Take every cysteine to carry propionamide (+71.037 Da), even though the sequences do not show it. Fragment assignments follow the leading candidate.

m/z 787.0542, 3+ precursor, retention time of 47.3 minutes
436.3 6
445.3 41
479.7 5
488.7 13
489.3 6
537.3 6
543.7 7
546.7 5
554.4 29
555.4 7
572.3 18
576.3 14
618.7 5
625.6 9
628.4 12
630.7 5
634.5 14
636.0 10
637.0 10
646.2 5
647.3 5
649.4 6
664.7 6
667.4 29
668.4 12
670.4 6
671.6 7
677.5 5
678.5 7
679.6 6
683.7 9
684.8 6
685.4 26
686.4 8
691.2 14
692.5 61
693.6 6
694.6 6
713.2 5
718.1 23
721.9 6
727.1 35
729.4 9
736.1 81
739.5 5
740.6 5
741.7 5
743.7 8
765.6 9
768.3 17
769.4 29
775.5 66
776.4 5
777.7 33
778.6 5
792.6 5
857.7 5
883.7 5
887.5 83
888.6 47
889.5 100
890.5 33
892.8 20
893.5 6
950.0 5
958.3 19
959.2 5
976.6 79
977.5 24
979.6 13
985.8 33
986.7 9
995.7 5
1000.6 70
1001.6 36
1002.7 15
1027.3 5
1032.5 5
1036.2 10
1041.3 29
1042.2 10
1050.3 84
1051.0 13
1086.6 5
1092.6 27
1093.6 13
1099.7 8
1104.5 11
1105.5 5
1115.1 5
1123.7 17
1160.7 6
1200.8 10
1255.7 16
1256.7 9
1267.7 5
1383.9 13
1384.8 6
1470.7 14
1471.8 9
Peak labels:
ion	m/z
y_4	445.3
y_9^2+	488.7
y_15^3+	572.3
y_5	576.3
b_11^2+ or b_6-18	628.4
y_11^2+	634.5
y_12^2+ or y_6	691.2
b_12^2+	692.5
b_13-18^2+	727.1
b_13^2+	736.1
b_14-18^2+ or y_7-17	775.5
y_7	792.6
y_15^2+	857.7
y_8	889.5
y_8 isotope	890.5
b_16^2+ or y_16^2+	892.8
b_17^2+	958.3
y_9	976.6
y_9 isotope	977.5
b_9	979.6
y_18^2+	985.8
b_19^2+	1036.2
y_19^2+	1050.3
b_10	1092.6
b_10 isotope	1093.6
y_10	1104.5
y_10 isotope	1105.5
y_20^2+	1123.7
b_11	1255.7
b_11 isotope	1256.7
y_11	1267.7
b_12	1383.9
b_12 isotope	1384.8
b_13	1470.7
b_13 isotope	1471.8
Sequence: IFEGQAHPVLYQSPTDMGVNR
Conf.: 99%
PTMs: none
Theoretical neutral mass: 2358.1427 Da
Mass error: -0.8 ppm
Matched intensity: 54%
Precursor neutral mass: 2358.141 Da
Order not fixed by the main ion series: G4-A6, H7-V9, T15-D16, G18-V19, N20-R21

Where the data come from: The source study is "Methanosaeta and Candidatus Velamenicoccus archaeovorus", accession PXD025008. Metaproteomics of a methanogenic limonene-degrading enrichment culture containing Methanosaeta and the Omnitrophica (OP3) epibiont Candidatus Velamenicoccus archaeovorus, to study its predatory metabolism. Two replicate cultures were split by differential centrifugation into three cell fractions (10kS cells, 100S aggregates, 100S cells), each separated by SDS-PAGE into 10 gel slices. The sample: run type: fraction series; organism: Methanosaeta and Candidatus Velamenicoccus archaeovorus (enrichment culture); material: cells; medium: methanogenic medium with limonene as carbon source; extract: 10 000 S pellet (10kS cells); fraction: gel slice 02. The peptides result from digestion with trypsin. Fragmentation by CID; spectra measured on LTQ Orbitrap Velos. The fragment scans are low resolution (about ±0.5 m/z).